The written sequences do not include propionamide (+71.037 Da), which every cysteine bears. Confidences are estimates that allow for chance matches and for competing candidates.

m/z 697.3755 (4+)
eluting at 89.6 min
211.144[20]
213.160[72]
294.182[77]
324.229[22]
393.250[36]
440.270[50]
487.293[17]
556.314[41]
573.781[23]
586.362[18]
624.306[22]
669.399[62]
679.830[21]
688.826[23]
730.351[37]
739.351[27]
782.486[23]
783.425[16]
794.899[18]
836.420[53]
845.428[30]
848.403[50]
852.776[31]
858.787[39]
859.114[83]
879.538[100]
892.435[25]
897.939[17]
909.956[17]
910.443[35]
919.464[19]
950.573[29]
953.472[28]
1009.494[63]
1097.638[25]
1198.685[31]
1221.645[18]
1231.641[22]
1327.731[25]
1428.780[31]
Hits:
1. IVTGLDHDASIVHTETFAPILYVFK (99%)
Modifications: none
Monoisotopic mass: 2785.4691 Da
Error: +1.4 ppm
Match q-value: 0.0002
From protein: Alpha-aminoadipic semialdehyde dehydrogenase (ALDH7A1, Q2KJC9)
Residues: 413-437
Cleavage: one end was not made by the enzyme
Labelled peaks:
211.144  int(PI)
213.160  b2
294.182  y2
324.229  int(PIL)
393.250  y3
440.270  y7²⁺
487.293  int(PILY)
556.314  y4
586.362  int(PILYV)
669.399  y5
782.486  y6
783.425  y13²⁺
794.899  b15²⁺
836.420  b16-H2O²⁺
845.428  b16²⁺
858.787  y23³⁺
859.114  y23³⁺ M+1
879.538  y7
909.956  b17-H2O²⁺
950.573  y8
1009.494  b10
1097.638  y9
1198.685  y10
1221.645  b12
1327.731  y11
1428.780  y12

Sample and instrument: Sampled organism(s): Bos taurus. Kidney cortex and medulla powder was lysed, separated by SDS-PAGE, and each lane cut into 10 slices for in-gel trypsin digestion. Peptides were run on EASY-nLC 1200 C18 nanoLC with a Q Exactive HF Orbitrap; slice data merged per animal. Sample conditions: strain: German Holstein; material: kidney cortex and medulla; medium: total mixed ration, 15% crude protein. The digest was prepared with trypsin. Instrument: Q Exactive HF.